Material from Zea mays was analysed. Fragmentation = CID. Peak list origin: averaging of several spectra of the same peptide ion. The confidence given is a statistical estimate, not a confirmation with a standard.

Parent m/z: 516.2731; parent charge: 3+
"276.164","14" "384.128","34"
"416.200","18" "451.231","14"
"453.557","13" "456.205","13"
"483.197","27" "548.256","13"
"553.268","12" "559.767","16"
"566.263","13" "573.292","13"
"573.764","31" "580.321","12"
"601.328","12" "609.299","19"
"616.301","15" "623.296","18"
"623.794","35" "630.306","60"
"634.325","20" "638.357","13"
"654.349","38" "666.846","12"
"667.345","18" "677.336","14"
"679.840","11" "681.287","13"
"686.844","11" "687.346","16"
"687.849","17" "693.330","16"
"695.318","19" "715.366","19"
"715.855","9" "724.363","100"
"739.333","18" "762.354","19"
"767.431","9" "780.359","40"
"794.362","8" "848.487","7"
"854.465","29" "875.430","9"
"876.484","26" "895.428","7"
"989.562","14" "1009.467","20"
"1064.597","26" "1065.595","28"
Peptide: VDMHPLSITNHLIG
ID confidence: 0.99
Other contenders: -
Calculated monoisotopic mass: 1545.7973 Da
Intensity explained: 45%
Bonds covered: 9 of 13
Order taken from the database: P5-L6, T9-H11, I13-G14
Assignments:
"276.164","14"[n/a] "384.128","34"[internal-DMH]
"416.200","18"[n/a] "451.231","14"[n/a]
"453.557","13"[n/a] "456.205","13"[n/a]
"483.197","27"[b4] "548.256","13"[n/a]
"553.268","12"[n/a] "559.767","16"[n/a]
"566.263","13"[n/a] "573.292","13"[n/a]
"573.764","31"[n/a] "580.321","12"[n/a]
"601.328","12"[y11(2+)] "609.299","19"[n/a]
"616.301","15"[n/a] "623.296","18"[b11(2+)]
"623.794","35"[n/a] "630.306","60"[n/a]
"634.325","20"[n/a] "638.357","13"[n/a]
"654.349","38"[y6] "666.846","12"[y12(2+)]
"667.345","18"[y12(2+) isotope] "677.336","14"[n/a]
"679.840","11"[b12(2+)] "681.287","13"[n/a]
"686.844","11"[n/a] "687.346","16"[n/a]
"687.849","17"[n/a] "693.330","16"[b6]
"695.318","19"[n/a] "715.366","19"[n/a]
"715.855","9"[y13-NH3(2+)] "724.363","100"[y13(2+)]
"739.333","18"[n/a] "762.354","19"[b7-H2O]
"767.431","9"[y7] "780.359","40"[b7]
"794.362","8"[n/a] "848.487","7"[n/a]
"854.465","29"[y8] "875.430","9"[b8-H2O]
"876.484","26"[n/a] "895.428","7"[n/a]
"989.562","14"[n/a] "1009.467","20"[n/a]
"1064.597","26"[y10] "1065.595","28"[y10 isotope]